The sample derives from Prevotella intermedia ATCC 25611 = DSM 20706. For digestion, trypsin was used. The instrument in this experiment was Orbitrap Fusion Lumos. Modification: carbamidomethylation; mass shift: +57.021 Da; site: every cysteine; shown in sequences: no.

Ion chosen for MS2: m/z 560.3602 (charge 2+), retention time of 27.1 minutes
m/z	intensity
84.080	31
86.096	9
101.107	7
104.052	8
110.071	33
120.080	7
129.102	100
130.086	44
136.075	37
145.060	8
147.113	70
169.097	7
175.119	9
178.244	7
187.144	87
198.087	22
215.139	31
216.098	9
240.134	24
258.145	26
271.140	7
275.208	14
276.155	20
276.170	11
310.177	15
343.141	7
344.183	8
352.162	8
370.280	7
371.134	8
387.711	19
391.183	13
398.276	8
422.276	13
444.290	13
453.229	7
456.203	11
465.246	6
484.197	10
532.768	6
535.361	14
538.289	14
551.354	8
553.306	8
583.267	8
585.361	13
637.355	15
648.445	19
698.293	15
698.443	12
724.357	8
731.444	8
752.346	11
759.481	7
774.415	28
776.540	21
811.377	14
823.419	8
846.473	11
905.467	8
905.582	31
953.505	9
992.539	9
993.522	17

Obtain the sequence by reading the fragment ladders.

In neutral form, the 2+ precursor at m/z 560.3602 has a mass of 1118.706 Da.

In the y series, reading runs from the C-terminus and begins at water plus a proton (19.018):
y1 147.113: +128.095 = K
y2 275.208: +128.095 = K
y3 422.276: +147.068 = F
y4 535.361: +113.085 = L/I
y5 648.445: +113.084 = L/I
y6 776.540: +128.095 = K
y7 905.582: +129.042 = E
Delta mass, final y ion to intact peptide (MH+): 214.13 = possibly L/I + T (order not shown)

b ladder (N-terminus first), start = proton (1.007):
b2 215.139: +214.132 = possibly L/I + T (order not shown)
b3 344.183: +129.044 = E
b5 585.361: +241.178 = possibly K + L/I (order not shown)
b6 698.443: +113.082 = L/I
From the last b ion to the whole peptide (MH+, less water): 403.26 = a stretch of undetermined residues

Partial sequence: [gap 214.132]EKLLFKK. Read L as L or I.

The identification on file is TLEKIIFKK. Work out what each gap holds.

214.132: TL, 214.132 by calculation
Calculated mass 1118.706 Da; observed 1118.706 Da.

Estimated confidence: 0.99
Labelled peaks: 129.10 -> y1-H2O | 187.14 -> a2 | 147.11 -> y1 | 130.09 -> y1-NH3 | 905.58 -> y7 | 215.14 -> b2 | 84.08 -> K-NH3 immonium | 776.54 -> y6 | 648.45 -> y5 | 275.21 -> y2 | 535.36 -> y4 | 585.36 -> b5 | 422.28 -> y3 | 444.29 -> y7-H2O²⁺ | 698.44 -> b6 | 86.10 -> L/I immonium | 344.18 -> b3 | 551.35 -> p-H2O²⁺ | 101.11 -> K immonium | 120.08 -> F immonium
Probable second peptide in the scan: GSAMHVDLYK/2 at m/z 560.78, with 145.06 -> b2 | 216.10 -> b3 | 310.18 -> y2 | 484.20 -> b5 | 538.29 -> y4 | 583.27 -> b6 | 637.36 -> y5 | 698.29 -> b7 | 774.42 -> y6 | 811.38 -> b8